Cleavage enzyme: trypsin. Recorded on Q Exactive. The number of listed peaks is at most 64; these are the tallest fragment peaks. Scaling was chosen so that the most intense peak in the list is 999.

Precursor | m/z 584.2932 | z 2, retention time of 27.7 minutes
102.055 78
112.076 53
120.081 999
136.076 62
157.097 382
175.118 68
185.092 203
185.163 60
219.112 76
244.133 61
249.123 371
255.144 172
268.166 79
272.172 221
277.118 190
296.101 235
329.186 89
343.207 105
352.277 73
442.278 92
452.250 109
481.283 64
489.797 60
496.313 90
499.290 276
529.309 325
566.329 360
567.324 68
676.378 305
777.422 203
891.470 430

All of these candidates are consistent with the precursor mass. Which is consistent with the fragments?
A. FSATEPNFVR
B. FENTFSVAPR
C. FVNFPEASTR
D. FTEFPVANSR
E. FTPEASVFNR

B, namely FENTFSVAPR.

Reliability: 0.99
Matched peaks: 175.118 -> y1 | 272.172 -> y2 | 343.207 -> y3 | 442.278 -> y4 | 529.309 -> y5 | 676.378 -> y6 | 777.422 -> y7 | 891.470 -> y8 | 277.118 -> b2 | 255.144 -> y2-NH3 | 249.123 -> a2 | 268.166 -> internal VAP | 102.055 -> imm E | 120.081 -> imm F